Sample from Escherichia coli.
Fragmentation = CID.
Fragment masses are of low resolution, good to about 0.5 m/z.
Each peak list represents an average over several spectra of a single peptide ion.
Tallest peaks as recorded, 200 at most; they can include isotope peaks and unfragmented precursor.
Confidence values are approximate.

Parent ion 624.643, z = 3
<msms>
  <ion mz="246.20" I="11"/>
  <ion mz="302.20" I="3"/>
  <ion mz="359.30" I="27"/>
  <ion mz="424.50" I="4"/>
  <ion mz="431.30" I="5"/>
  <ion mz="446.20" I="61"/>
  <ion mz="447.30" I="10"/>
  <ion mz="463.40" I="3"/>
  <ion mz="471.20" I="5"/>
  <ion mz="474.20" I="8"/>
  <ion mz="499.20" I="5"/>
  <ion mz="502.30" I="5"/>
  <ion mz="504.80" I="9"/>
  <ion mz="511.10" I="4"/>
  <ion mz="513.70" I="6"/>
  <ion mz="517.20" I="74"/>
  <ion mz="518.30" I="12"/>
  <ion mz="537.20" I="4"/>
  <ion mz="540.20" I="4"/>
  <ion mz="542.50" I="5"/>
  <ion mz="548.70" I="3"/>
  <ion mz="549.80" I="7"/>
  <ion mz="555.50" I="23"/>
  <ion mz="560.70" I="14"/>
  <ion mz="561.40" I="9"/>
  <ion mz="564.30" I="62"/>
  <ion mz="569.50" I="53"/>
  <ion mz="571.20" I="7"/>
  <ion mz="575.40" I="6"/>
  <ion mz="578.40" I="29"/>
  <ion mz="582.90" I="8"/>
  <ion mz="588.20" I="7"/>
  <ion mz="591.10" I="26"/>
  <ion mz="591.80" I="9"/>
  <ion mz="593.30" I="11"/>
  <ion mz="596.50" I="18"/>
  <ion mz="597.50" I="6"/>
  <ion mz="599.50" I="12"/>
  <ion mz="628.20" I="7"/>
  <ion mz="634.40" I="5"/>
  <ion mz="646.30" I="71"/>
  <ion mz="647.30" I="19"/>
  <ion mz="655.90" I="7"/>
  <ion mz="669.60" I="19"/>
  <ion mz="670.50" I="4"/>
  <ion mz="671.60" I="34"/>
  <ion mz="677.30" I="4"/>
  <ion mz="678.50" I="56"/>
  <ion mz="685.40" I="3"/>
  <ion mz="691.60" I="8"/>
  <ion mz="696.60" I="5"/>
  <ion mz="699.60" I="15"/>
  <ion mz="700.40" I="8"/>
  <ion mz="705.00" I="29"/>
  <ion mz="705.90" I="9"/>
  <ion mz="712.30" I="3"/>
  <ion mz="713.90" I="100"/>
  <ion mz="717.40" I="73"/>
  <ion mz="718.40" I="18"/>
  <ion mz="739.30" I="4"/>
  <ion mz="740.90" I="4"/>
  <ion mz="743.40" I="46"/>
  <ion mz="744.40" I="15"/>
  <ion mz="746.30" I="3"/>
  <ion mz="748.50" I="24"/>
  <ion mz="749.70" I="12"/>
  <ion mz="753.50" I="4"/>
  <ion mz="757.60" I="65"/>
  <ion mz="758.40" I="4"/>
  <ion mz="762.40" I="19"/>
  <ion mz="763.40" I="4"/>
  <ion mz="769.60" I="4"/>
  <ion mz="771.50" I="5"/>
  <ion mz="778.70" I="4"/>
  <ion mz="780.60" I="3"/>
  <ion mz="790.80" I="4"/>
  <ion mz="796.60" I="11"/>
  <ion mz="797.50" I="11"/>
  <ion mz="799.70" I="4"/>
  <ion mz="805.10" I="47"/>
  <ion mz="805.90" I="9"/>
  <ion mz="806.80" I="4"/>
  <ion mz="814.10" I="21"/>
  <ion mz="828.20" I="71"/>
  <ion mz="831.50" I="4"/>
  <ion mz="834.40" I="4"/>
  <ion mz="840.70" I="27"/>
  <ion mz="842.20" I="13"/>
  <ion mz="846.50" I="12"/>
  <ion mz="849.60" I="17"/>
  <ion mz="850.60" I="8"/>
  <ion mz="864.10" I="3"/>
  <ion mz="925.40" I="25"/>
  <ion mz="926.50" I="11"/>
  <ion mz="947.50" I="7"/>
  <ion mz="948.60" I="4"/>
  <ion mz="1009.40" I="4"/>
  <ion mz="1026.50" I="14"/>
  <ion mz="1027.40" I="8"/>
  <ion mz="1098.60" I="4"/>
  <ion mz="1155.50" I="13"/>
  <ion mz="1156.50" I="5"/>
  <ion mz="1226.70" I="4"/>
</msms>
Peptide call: KLDNQYYTEAEASLAR 99%
Intensity explained: 52%; Cleavages seen: 11 of 15; Taxon: Escherichia coli; Order taken from the database: K1-N4, Q5-Y6
Fragment assignments:
mz,ion
246.20,y2
359.30,y3 or y7^2
446.20,y4
447.30,y4 isotope
471.20,b4
474.20,y9^2
504.80,b8-H2O^2
513.70,b8^2
517.20,y5
518.30,y5 isotope
578.40,b9^2
646.30,y6
647.30,y6 isotope
678.50,b11^2
705.00,b12-H2O^2
713.90,b12^2
717.40,y7
718.40,y7 isotope
748.50,b13-H2O^2
757.60,b13^2
762.40,b6
763.40,b6 isotope
814.10,b14^2
846.50,y8
849.60,b15^2
925.40,b7
926.50,b7 isotope
947.50,y9
948.60,y9 isotope
1009.40,b8-NH3
1026.50,b8
1027.40,b8 isotope
1155.50,b9
1156.50,b9 isotope